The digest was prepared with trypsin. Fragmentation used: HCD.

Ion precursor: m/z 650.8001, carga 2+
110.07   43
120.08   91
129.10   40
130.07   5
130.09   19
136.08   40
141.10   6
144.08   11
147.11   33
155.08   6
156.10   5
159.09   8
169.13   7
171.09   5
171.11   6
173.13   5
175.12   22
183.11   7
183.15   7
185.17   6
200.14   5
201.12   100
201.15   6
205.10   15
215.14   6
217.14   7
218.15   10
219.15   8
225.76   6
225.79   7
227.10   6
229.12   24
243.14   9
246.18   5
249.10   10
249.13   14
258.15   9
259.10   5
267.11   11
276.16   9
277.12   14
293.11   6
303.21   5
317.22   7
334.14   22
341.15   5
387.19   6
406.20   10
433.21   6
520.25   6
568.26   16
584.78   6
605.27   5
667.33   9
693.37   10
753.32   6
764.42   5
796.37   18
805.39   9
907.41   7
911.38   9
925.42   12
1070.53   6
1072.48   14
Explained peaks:
| m/z | ion |
|---|---|
| 201.12 | a2 |
| 120.08 | F immonium |
| 129.10 | y1-H2O |
| 136.08 | Y immonium |
| 147.11 | y1 |
| 229.12 | b2 |
| 130.09 | y1-NH3 |
| 796.37 | y6 |
| 568.26 | y4 |
| 1072.48 | y8 |
| 277.12 | internal FE |
| 249.13 | internal FE-CO |
| 925.42 | y7 |
| 276.16 | y2 |
| 667.33 | y5 |
| 258.15 | y2-H2O |
| 907.41 | y7-H2O |
| 387.19 | y3-H2O |
| 584.78 | y9-NH3++ |
| 293.11 | internal YE |
ID: DIFEEVYEEK, probability 0.99
Theoretical neutral mass: 1299.5871 Da | Bonds covered: 7 of 9 | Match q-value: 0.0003 | Observed mass: 1299.586 Da